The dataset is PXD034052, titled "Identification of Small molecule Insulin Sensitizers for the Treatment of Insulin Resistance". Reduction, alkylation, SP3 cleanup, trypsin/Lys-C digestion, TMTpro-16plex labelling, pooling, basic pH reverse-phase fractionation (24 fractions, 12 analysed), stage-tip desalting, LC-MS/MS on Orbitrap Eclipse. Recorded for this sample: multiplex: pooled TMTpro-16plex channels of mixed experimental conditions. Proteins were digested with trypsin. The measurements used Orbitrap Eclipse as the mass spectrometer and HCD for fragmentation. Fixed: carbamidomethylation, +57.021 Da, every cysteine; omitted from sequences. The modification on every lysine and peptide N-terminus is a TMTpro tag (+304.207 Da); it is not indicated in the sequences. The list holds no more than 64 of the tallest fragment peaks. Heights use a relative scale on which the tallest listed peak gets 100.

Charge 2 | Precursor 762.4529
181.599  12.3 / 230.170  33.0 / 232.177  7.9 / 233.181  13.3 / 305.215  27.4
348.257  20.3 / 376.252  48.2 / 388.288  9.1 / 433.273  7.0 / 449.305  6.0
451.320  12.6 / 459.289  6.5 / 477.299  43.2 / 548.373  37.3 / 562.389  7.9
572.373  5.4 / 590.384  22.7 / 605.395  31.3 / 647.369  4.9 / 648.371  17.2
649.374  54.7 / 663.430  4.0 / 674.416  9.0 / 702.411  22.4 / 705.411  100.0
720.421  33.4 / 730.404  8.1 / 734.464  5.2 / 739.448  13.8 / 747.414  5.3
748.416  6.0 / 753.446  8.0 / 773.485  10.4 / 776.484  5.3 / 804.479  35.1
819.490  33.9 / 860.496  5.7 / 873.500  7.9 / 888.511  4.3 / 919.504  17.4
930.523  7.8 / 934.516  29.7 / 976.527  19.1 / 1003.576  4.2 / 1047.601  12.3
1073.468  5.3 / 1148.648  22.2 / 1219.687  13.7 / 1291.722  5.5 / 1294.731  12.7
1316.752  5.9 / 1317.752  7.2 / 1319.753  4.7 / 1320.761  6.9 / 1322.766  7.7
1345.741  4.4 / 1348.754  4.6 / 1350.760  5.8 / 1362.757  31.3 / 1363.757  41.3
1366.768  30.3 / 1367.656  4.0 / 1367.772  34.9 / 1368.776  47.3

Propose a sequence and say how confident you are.
ATIDVS(+27.99)GPK [0.90]

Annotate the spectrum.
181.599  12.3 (none) / 230.170  33.0 (none) / 232.177  7.9 (none) / 233.181  13.3 (none) / 305.215  27.4 (cleaved tag)
348.257  20.3 (a1) / 376.252  48.2 (b1) / 388.288  9.1 (none) / 433.273  7.0 (none) / 449.305  6.0 (a2)
451.320  12.6 (y1) / 459.289  6.5 (b2-H2O) / 477.299  43.2 (b2) / 548.373  37.3 (y2) / 562.389  7.9 (a3)
572.373  5.4 (b3-H2O) / 590.384  22.7 (b3) / 605.395  31.3 (y3) / 647.369  4.9 (none) / 648.371  17.2 (none)
649.374  54.7 (none) / 663.430  4.0 (none) / 674.416  9.0 (none) / 702.411  22.4 (y4-H2O) / 705.411  100.0 (b4)
720.421  33.4 (y4) / 730.404  8.1 (none) / 734.464  5.2 (none) / 739.448  13.8 (none) / 747.414  5.3 (none)
748.416  6.0 (none) / 753.446  8.0 (precursor-H2O(2+)) / 773.485  10.4 (none) / 776.484  5.3 (a5) / 804.479  35.1 (b5)
819.490  33.9 (y5) / 860.496  5.7 (none) / 873.500  7.9 (none) / 888.511  4.3 (none) / 919.504  17.4 (b6)
930.523  7.8 (none) / 934.516  29.7 (y6) / 976.527  19.1 (b7) / 1003.576  4.2 (none) / 1047.601  12.3 (y7)
1073.468  5.3 (none) / 1148.648  22.2 (y8) / 1219.687  13.7 (none) / 1291.722  5.5 (none) / 1294.731  12.7 (none)
1316.752  5.9 (none) / 1317.752  7.2 (none) / 1319.753  4.7 (none) / 1320.761  6.9 (none) / 1322.766  7.7 (none)
1345.741  4.4 (none) / 1348.754  4.6 (none) / 1350.760  5.8 (none) / 1362.757  31.3 (none) / 1363.757  41.3 (none)
1366.768  30.3 (none) / 1367.656  4.0 (none) / 1367.772  34.9 (none) / 1368.776  47.3 (none)

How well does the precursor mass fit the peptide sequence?
The m/z should be 762.4499 in theory, so the error is +4.0 ppm.